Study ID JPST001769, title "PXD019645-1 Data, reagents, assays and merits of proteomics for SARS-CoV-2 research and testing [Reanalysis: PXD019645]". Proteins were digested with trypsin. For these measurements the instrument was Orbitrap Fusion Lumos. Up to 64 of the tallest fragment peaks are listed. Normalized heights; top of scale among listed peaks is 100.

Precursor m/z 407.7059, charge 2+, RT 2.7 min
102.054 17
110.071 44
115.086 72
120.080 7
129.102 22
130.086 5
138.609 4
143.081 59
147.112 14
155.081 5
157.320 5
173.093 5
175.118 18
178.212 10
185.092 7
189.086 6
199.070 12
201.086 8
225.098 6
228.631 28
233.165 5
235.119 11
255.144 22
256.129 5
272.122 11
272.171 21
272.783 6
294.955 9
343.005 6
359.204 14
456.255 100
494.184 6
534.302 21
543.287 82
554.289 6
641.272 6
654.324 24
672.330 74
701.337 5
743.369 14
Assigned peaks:
imm. E	102.054
a2	115.086
b2	143.081
int AE-CO	173.093
y1	175.118
int SP	185.092
int AE	201.086
y4^2	228.631
y2-NH3	255.144
b3	272.122
y2	272.171
y3	359.204
y4	456.255
y5	543.287
y6-H2O	654.324
y6	672.330
y7	743.369
Candidates, best first: {"AAESPSPR": "99%"}
PTMs: none; Calculated mass: 813.3981 Da; Error: -1.0 ppm; Measured neutral mass: 813.397 Da; Order not fixed by the main ion series: none